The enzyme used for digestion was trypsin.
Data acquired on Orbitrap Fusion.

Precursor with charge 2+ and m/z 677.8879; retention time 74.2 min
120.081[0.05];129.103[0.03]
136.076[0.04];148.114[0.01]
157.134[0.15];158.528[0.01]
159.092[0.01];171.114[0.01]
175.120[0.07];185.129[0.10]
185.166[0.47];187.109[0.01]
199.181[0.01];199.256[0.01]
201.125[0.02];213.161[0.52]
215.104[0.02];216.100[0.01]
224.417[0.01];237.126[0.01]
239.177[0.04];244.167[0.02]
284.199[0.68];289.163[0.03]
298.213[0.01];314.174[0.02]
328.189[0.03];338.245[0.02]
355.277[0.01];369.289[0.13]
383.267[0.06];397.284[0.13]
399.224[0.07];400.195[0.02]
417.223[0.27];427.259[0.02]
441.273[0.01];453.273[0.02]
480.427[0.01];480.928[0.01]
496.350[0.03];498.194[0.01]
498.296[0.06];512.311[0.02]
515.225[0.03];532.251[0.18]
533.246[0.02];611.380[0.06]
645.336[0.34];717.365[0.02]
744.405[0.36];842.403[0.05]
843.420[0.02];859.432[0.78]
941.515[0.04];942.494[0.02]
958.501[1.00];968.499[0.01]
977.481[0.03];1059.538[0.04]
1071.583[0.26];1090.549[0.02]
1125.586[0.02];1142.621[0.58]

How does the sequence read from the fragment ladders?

Precursor: m/z 677.8879; charge: 2+; neutral mass: 1353.761 Da.

y ions, from the C-terminus, starting at water plus a proton (19.018):
y1 175.120: +156.102 = R
y2 289.163: +114.043 = N
y3 417.223: +128.060 = Q
y4 532.251: +115.028 = D
y5 645.336: +113.085 = L/I
y6 744.405: +99.069 = V
y7 859.432: +115.027 = D
y8 958.501: +99.069 = V
y9 1071.583: +113.082 = L/I
y10 1142.621: +71.038 = A
The last y ion falls 212.15 short of MH+, which corresponds to a mass that would fit L/I + V

b ladder (N-terminus first), start = proton (1.007):
b2 213.161: +212.154 = a mass that would fit L/I + V
b3 284.199: +71.038 = A
b4 397.284: +113.085 = L/I
b5 496.350: +99.066 = V
b6 611.380: +115.030 = D

Partial sequence: <gap 212.154>ALVDVLDQNR. Mass does not tell L from I, so L stands for either.

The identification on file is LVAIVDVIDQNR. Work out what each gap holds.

Gap 212.154 -> LV (212.152)
Peptide mass: 1353.762 Da (calculated).

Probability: 0.99
Identified fragments: 958.501 = y8, 859.432 = y7, 284.199 = b3, 1142.621 = y10, 213.161 = b2, 185.166 = a2, 744.405 = y6, 645.336 = y5, 417.223 = y3, 1071.583 = y9, 532.251 = y4, 157.134 = int(AI-CO), 397.284 = b4, 369.289 = a4, 185.129 = int(AI), 175.120 = y1, 399.224 = int(AIVD), 383.267 = int(VAIV), 611.380 = b6, 842.403 = y7-NH3, 515.225 = y4-NH3, 328.189 = int(IVD), 289.163 = y2, 496.350 = b5, 215.104 = int(VD), 314.174 = int(VDV), 400.195 = y3-NH3, 427.259 = int(IVDV), 187.109 = int(VD-CO), 171.114 = int(VA)